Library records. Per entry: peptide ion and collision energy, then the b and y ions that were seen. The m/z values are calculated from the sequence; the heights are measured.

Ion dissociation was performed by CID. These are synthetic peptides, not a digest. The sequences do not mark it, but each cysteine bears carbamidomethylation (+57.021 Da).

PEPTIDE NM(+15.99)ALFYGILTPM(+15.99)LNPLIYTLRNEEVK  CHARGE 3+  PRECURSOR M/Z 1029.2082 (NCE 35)
333.123 4 b3+
375.224 1 y3+
444.251 1 y7++
446.207 6 b4+
576.306 4 y9++
593.275 6 b5+
618.309 2 y5+
632.848 2 y10++
689.390 2 y11++
737.917 5 y12++
756.339 6 b6+
774.410 3 y6+
794.938 3 y13++
813.360 8 b7+
851.480 5 y14++
887.495 4 y7+
924.998 8 y15++
926.444 18 b8+
973.524 100 y16++
988.542 5 y8+
1039.528 3 b9+
1080.590 79 y18++
1137.132 20 y19++
1140.576 19 b10+
1151.605 4 y9+
1165.643 72 y20++
1234.658 2 b21++
1237.629 5 b11+
1247.175 54 y21++
1264.690 3 y10+
1291.679 2 b22++
1320.709 44 y22++
1356.200 3 b23++
1377.774 11 y11+
1384.664 2 b12+
1412.770 13 y24++
1420.722 2 b24++
1470.256 2 b25++
1474.826 3 y12+
1486.287 1 y25++
1497.748 1 b13+

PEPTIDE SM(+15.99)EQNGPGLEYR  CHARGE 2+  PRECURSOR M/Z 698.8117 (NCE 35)
235.075 15 b2+
338.182 60 y2+
364.117 13 b3+
467.225 93 y3+
492.176 19 b4+
517.257 2 y9++
580.309 15 y4+
581.778 10 y10++
606.219 38 b5+
637.330 8 y5+
655.296 6 y11++
663.240 28 b6+
734.383 89 y6+
791.405 100 y7+
817.315 3 b8+
905.448 61 y8+
930.399 22 b9+
1033.506 25 y9+
1059.441 24 b10+
1162.549 42 y10+
1222.505 10 b11+

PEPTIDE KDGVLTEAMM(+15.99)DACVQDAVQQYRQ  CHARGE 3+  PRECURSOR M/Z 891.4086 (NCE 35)
303.178 17 y2+
361.683 1 y5++
400.219 3 b4+
446.735 1 y7++
466.241 21 y3+
513.303 6 b5+
568.278 4 y9++
594.299 30 y4+
604.270 2 b11++
614.351 5 b6+
617.812 2 y10++
639.789 3 b12++
697.828 3 y11++
719.804 8 b13++
722.358 62 y5+
733.346 6 y12++
743.393 7 b7+
769.338 14 b14++
790.860 5 y13++
814.430 9 b8+
821.426 21 y6+
833.368 17 b15++
864.377 9 y14++
926.400 18 b17++
929.898 8 y15++
945.471 9 b9+
965.416 7 y16++
975.934 41 b18++
1007.490 21 y8+
1029.938 3 y17++
1039.963 17 b19++
1080.461 6 y18++
1092.506 7 b10+
1103.993 45 b20++
1135.549 23 y9+
1137.003 8 y19++
1185.524 73 b21++
1186.538 18 y20++
1207.533 5 b11+
1215.048 7 y21++
1234.617 7 y10+
1263.575 100 b22++
1272.562 3 y22++
1278.570 9 b12+
1394.648 4 y11+
1438.601 5 b13+
1537.670 5 b14+